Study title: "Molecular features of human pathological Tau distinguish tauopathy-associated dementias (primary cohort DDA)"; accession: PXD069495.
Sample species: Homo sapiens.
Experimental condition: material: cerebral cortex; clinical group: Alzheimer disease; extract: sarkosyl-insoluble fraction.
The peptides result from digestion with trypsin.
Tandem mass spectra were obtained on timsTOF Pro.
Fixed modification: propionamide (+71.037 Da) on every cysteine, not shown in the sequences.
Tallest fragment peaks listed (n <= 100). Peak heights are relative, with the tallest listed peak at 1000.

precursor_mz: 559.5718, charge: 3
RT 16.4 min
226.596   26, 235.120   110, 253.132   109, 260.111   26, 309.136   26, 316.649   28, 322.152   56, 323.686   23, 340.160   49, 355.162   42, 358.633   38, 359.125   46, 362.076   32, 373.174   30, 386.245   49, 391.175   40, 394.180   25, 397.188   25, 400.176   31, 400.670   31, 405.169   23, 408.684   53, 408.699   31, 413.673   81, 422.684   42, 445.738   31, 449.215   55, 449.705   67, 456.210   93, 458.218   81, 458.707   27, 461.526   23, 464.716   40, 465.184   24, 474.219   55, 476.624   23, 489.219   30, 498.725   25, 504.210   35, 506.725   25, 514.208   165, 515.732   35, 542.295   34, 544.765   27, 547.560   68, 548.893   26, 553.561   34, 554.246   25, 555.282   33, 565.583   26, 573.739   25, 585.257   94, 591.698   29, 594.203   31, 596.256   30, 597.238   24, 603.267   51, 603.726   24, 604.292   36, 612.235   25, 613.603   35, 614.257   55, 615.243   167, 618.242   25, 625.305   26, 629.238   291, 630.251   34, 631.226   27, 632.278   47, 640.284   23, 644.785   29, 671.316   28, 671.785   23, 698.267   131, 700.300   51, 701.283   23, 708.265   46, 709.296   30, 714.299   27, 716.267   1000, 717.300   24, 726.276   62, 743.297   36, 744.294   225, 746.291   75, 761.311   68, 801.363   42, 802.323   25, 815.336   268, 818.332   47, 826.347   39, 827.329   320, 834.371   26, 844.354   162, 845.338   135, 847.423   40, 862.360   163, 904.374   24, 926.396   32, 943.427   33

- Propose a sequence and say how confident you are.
  QMEKDETVSDCSPH
Match probability: 99%
Next best: none found

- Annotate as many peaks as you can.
  235.120	y2-H2O+
253.132	y2+
260.111	b2+
322.152	y3-H2O+
340.160	y3+
355.162	internal EKD-H2O
358.633	y6++
373.174	internal EKD
422.684	b7-H2O++
474.219	internal KDET
504.210	internal MEKD
514.208	y4+
515.732	b9-H2O++
553.561	prec-H2O+++
573.739	b10-NH3++
614.257	b5-H2O+
615.243	b5-NH3+
629.238	y5+
632.278	b5+
644.785	y11++
698.267	y6-H2O+
700.300	y12-H2O++
709.296	y12++
716.267	y6+
743.297	b6-H2O+
744.294	b6-NH3+
761.311	b6+
815.336	y7+
834.371	a7+
844.354	b7-H2O+
845.338	b7-NH3+
862.360	b7+
943.427	b8-H2O+

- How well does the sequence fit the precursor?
  m/z calculated: 559.5679. Resulting error: +7.0 ppm.